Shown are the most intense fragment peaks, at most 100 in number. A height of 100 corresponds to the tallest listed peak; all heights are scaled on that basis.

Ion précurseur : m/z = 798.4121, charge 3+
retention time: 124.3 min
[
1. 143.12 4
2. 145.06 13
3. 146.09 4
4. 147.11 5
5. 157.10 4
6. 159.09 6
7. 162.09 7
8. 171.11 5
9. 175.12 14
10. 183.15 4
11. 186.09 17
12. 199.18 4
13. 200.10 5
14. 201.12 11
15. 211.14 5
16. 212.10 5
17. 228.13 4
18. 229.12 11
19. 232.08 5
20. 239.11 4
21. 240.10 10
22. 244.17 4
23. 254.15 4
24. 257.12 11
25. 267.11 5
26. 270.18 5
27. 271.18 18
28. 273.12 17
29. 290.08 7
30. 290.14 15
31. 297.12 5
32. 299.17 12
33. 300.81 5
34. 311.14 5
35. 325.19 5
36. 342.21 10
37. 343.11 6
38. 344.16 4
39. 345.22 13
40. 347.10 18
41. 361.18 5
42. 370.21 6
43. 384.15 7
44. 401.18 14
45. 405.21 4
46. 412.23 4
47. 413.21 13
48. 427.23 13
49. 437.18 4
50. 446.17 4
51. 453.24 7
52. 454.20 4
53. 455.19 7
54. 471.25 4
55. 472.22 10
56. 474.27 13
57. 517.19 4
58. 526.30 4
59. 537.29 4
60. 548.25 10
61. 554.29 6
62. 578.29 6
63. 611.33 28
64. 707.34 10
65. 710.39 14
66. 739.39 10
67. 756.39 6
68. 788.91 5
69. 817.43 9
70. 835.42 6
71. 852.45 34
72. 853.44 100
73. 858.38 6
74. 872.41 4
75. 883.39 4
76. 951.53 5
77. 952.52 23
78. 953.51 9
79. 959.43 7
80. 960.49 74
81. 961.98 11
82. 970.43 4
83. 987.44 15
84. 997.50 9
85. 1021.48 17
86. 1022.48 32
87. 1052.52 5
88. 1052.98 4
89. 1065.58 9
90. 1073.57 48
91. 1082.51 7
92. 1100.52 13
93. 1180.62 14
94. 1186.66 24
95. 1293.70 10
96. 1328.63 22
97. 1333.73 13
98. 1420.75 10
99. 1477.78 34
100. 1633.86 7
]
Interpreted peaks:
147.11 → y_1
186.09 → b_3
228.13 → internal-GGL
271.18 → a_4
273.12 → internal-TGN
299.17 → b_4
342.21 → a_5
370.21 → b_5
413.21 → y_3
427.23 → y_7++
453.24 → b_6-H2O
471.25 → b_6
526.30 → y_4
554.29 → b_7-H2O
578.29 → internal-PTEIH
611.33 → b_8-H2O
707.34 → internal-PTEIHQ(deam)
756.39 → y_6
817.43 → y_14-NH3++
835.42 → y_7-H2O
853.44 → y_7
872.41 → b_10
952.52 → y_8
961.98 → y_17++
987.44 → b_11
1065.58 → y_9
1082.51 → b_12-H2O
1100.52 → b_12
1180.62 → y_10
1293.70 → y_11
1328.63 → b_14
1633.86 → y_14-NH3
Candidate peptides:
1. AGGLATTGNEDILDIVPTEIHQ(deam)K - moderate

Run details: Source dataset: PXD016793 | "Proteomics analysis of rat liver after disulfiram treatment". Material from Rattus norvegicus was analysed. The peptides come from proteins digested with trypsin. Acquisition details: instrument Q Exactive, fragmentation HCD.